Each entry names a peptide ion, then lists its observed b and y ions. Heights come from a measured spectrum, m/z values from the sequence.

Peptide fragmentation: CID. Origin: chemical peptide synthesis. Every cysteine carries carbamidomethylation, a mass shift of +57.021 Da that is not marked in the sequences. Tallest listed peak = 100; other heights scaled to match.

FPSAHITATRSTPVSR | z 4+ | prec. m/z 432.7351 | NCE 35
175.119	1	y1
181.113	1	y3++
229.640	1	y4++
245.128	3	b2
262.151	1	y2
268.156	1	y7+++
270.632	2	b5++
280.164	1	y5++
323.680	1	y6++
327.174	2	b6++
332.160	1	b3
359.200	1	y10+++
361.219	1	y3
361.530	1	b10+++
377.698	1	b7++
401.730	1	y7++
403.198	1	b4
413.216	1	b8++
442.581	4	y12+++
452.254	1	y8++
456.574	1	b13+++
458.272	2	y4
463.740	1	b9++
466.260	2	y13+++
487.773	6	y9++
489.597	6	b14+++
495.271	43	y14+++
518.607	1	b15+++
527.622	100	y15+++
538.296	11	y10++
540.257	6	b5
559.320	1	y5
585.307	1	b11++
594.838	5	y11++
635.831	1	b12++
646.352	1	y6
653.341	1	b6
663.368	1	y12++
684.357	1	b13++
698.886	1	y13++
733.891	1	b14++
742.402	1	y14++
754.388	1	b7
777.407	1	b15++
825.425	1	b8
903.501	1	y8
926.473	1	b9

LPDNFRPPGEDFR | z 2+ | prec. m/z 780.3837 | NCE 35
322.187	64	y2
326.171	1	b3
372.195	1	b6++
409.196	1	y7++
420.722	1	b7++
437.214	3	y3
440.214	3	b4
469.248	1	b8++
487.246	1	y8++
560.780	1	y9++
562.280	1	b10++
566.257	1	y4
587.282	2	b5
617.802	40	y10++
623.278	1	y5
675.315	23	y11++
693.328	2	b12++
720.331	2	y6
723.842	3	y12++
743.383	14	b6
817.384	20	y7
840.436	1	b7
937.489	1	b8
973.485	1	y8
994.510	2	b9
1120.553	1	y9
1123.553	6	b10
1234.596	1	y10
1238.580	100	b11
1349.623	1	y11
1385.648	2	b12

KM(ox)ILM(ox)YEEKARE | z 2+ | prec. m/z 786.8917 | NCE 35
276.138	1	b2
304.162	1	y2
375.199	2	y3
381.193	1	y6++
389.222	1	b3
471.227	2	b7++
502.306	1	b4
503.294	2	y4
536.242	2	y8++
599.796	8	b9++
632.336	3	y5
635.315	2	b10++
649.326	7	y10++
649.341	7	b5
713.365	100	b11++
722.844	12	y11++
761.379	3	y6
812.404	1	b6
924.442	2	y7
941.447	1	b7
1070.490	12	b8
1071.478	5	y8
1184.562	2	y9
1198.585	14	b9
1269.622	1	b10
1297.646	4	y10
1425.723	1	b11
1444.681	1	y11

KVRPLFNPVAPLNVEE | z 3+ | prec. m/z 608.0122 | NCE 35
192.640	1	b3++
241.166	7	b4++
277.103	19	y2
297.708	1	b5++
371.242	1	b6++
376.171	5	y3
384.272	1	b3
476.790	1	b8++
481.325	1	b4
490.214	2	y4
561.843	25	b10++
594.409	1	b5
603.298	1	y5
610.369	1	b11++
666.911	8	b12++
700.351	12	y6
723.933	54	b13++
741.477	1	b6
797.933	1	y14++
837.988	100	b15++
847.467	1	y15++
855.520	1	b7
870.457	1	y8
952.573	1	b8
967.509	1	y9
1051.641	1	b9
1081.552	1	y10
1122.678	1	b10
1219.731	1	b11
1228.621	1	y11
1438.758	1	y13

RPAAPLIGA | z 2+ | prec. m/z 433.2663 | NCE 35
147.076	25	y2
247.148	1	b5++
254.161	2	b2
260.160	19	y3
303.690	4	b6++
325.198	1	b3
360.232	67	b7++
373.245	1	y4
388.742	100	b8++
396.235	16	b4
470.297	16	y5
493.288	1	b5
541.334	1	y6
606.372	51	b6
612.372	1	y7
709.424	1	y8
719.456	79	b7
776.478	5	b8

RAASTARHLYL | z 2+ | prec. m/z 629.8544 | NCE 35
228.146	5	b2
244.135	1	b5++
295.165	10	y2
299.183	1	b3
357.704	15	b7++
386.215	2	b4
386.727	2	y6++
408.249	4	y3
426.233	23	b8++
480.767	5	y8++
482.775	24	b9++
487.262	10	b5
516.285	15	y9++
545.308	22	y4
551.804	11	y10++
558.299	6	b6
564.307	100	b10++
701.409	7	y5
714.401	23	b7
772.446	6	y6
851.459	1	b8
873.494	5	y7
960.526	10	y8
1031.563	17	y9
1102.600	23	y10
1127.607	1	b10

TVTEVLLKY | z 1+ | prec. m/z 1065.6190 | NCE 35
302.171	1	b3
310.176	8	y2
423.260	17	y3
431.214	18	b4
530.282	48	b5
536.344	37	y4
635.413	27	y5
643.366	100	b6
756.450	91	b7
764.455	8	y6
865.503	27	y7
884.545	93	b8
964.571	1	y8